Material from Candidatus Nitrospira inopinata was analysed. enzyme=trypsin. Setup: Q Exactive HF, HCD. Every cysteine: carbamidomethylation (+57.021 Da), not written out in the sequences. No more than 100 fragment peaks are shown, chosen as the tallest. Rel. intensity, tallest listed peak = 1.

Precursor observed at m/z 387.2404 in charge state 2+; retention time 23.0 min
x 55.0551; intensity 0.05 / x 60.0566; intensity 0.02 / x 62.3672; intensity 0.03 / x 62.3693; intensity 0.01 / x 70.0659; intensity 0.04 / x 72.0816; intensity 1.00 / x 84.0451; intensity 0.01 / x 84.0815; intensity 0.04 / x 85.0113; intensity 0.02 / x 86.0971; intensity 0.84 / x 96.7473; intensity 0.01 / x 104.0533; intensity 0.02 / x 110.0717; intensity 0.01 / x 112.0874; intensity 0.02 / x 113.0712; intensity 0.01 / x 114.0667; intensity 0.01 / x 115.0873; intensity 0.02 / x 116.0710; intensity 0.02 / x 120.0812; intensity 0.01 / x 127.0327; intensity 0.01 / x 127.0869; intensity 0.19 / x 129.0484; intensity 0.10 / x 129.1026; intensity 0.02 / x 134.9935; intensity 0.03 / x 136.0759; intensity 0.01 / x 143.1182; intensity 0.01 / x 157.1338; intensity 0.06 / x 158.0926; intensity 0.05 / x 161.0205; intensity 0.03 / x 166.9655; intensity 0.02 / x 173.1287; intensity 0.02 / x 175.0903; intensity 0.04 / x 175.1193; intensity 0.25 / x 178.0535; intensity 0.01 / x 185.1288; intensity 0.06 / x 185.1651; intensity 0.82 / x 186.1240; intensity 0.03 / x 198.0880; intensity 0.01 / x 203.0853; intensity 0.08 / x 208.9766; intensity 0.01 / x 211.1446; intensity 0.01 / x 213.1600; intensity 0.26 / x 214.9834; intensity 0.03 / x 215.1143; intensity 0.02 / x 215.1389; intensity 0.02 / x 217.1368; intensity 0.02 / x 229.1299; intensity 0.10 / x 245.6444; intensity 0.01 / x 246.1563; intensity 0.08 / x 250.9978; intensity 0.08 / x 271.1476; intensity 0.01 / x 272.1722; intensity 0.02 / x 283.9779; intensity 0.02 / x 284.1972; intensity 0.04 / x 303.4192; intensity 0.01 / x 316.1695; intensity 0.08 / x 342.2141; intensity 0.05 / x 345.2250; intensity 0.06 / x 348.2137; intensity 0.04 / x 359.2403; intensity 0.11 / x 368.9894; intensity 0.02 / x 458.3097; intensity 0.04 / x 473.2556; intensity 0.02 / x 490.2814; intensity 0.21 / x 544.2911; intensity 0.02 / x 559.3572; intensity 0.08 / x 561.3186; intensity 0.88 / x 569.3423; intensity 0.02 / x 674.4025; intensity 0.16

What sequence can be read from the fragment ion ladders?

For precursor m/z 387.2404 and charge 2+: neutral mass 772.466 Da.

y series, C-terminal end first, starting from the mass of water plus a proton (19.018):
y1 175.1193: +156.1015 = R
y2 246.1563: +71.0370 = A
y3 359.2403: +113.0840 = L/I
y4 490.2814: +131.0411 = M
y5 561.3186: +71.0372 = A
y6 674.4025: +113.0839 = L/I
Remaining mass between the last y ion and MH+: 99.07 = V

b ladder, starting at 1.007 for a proton, read from the N-terminus:
b2 213.1600: +212.1527 = perhaps L/I + V (order unknown)
b3 284.1972: +71.0372 = A

The matching peptide is VLAMIAR; 772.463 Da is its calculated mass. Caveat: nothing in these steps tells L from I.

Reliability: 99%
Fragment ions: 175.1193 [y1], 246.1563 [y2], 359.2403 [y3], 490.2814 [y4], 245.6444 [y4^2], 561.3186 [y5], 674.4025 [y6], 213.1600 [b2], 284.1972 [b3], 158.0926 [y1-NH3], 229.1299 [y2-NH3], 342.2141 [y3-NH3], 473.2556 [y4-NH3], 544.2911 [y5-NH3], 185.1651 [a2], 157.1338 [int LA-CO], 175.0903 [int AM-CO], 185.1288 [int LA], 203.0853 [int AM], 316.1695 [int LAM], 72.0816 [V immonium], 86.0971 [L/I immonium], 104.0533 [M immonium], 112.0874 [R-NH3 immonium]